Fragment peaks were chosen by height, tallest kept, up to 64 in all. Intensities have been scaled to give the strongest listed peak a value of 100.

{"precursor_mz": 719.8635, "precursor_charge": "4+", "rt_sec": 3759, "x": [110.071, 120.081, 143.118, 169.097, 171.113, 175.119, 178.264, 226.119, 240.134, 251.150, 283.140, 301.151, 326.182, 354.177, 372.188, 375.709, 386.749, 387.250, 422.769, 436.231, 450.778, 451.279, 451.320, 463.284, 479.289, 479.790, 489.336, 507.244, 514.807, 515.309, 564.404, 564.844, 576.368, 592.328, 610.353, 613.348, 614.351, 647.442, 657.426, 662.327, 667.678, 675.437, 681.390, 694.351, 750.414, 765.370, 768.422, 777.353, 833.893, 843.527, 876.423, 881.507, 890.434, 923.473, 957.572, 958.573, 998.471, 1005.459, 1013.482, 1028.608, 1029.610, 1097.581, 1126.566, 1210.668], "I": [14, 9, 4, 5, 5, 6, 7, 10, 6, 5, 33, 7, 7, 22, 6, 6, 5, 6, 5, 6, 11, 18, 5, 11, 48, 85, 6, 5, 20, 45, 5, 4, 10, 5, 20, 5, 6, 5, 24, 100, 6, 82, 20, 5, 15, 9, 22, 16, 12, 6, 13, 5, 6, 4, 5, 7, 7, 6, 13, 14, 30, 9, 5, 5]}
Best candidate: GTFASLSELHC[Carbamidomethyl]DK[TMTpro]LHVDPENFR 0.90
Molecular formula: C120[13C]7H195N33[15N]2O39S
Precursor error: +0.0 ppm
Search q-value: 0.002
Measured neutral mass: 2875.425 Da
Assignments: 110.07 immonium H; 120.08 immonium F; 175.12 y1; 283.14 y4^2; 436.23 y3; 507.24 y8^2; 662.33 y5; 667.68 b15^3; 777.35 y6; 876.42 y7; 923.47 b14-H2O^2; 1013.48 y8; 1126.57 y9

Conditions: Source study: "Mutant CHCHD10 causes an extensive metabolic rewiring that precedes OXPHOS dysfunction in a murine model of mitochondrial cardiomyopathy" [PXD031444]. Organism(s): Mus musculus. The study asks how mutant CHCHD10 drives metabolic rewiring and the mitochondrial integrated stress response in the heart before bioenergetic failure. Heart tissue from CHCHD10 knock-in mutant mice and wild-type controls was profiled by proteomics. Conditions of this sample: material: heart. The peptides come from proteins digested with trypsin. Run on Orbitrap Fusion Lumos, fragmented with HCD.